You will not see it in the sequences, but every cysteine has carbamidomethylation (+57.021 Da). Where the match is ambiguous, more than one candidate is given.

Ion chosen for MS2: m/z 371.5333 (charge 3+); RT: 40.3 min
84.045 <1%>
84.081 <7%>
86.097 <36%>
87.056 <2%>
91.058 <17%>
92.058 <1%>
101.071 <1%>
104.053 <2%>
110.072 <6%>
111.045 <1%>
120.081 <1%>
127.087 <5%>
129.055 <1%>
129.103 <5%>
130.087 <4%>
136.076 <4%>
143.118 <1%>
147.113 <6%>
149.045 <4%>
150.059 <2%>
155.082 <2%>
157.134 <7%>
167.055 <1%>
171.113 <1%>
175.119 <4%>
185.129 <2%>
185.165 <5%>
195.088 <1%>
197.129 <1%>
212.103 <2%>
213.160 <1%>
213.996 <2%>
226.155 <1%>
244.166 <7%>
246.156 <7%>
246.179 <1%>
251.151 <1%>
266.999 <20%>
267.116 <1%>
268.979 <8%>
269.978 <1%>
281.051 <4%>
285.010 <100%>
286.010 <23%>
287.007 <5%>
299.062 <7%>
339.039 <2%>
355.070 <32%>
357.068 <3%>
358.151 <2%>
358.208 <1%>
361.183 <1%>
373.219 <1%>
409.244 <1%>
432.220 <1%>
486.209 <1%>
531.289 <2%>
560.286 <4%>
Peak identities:
y1 147.113
y2 246.179
y3 409.244
b2 171.113
y1-H2O 129.103
y1-NH3 130.087
a2 143.118
immonium K-NH3 84.081
immonium L/I 86.097
immonium N 87.056
immonium H 110.072
immonium Y 136.076
Top candidate: IGPNGAGHYVK [very low, 30%]
Measured neutral mass: 1111.578 Da

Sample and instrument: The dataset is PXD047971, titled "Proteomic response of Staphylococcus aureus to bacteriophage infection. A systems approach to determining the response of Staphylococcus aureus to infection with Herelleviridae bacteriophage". Source species: Staphylococcus aureus. Sample conditions: strain: SA191REV (sequence type 239); material: cells; medium: LB. For digestion, trypsin was used. For these measurements the instrument was Q Exactive HF.